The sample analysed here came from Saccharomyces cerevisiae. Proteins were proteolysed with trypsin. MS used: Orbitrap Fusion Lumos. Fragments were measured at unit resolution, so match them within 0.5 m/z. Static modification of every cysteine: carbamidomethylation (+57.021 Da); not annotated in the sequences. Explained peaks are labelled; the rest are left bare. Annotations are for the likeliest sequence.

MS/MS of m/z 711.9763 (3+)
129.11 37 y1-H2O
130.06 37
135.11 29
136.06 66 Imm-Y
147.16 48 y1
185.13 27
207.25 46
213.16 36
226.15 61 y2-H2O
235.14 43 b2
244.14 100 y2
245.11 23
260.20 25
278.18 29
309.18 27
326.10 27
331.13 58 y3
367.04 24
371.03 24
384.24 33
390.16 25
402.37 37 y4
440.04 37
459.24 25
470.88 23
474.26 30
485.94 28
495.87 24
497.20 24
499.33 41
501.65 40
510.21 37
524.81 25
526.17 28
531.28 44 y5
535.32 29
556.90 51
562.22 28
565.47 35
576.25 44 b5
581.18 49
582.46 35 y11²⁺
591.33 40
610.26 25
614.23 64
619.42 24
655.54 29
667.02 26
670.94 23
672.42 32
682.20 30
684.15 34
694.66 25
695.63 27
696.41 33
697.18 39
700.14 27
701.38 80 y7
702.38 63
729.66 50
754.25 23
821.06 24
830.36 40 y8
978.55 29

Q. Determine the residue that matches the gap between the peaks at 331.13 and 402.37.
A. Difference 71.24, in line with alanine (A) (residue mass 71.04).

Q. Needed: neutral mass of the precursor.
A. 2132.907 Da, which is the difference m/z − 1.00728 multiplied by 3.

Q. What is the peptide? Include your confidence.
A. AYEPDLS(ph)DADFEGIEASPK
Conf.: 99%

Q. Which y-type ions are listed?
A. y1, y2, y3, y4, y5, y7, y8 and y11.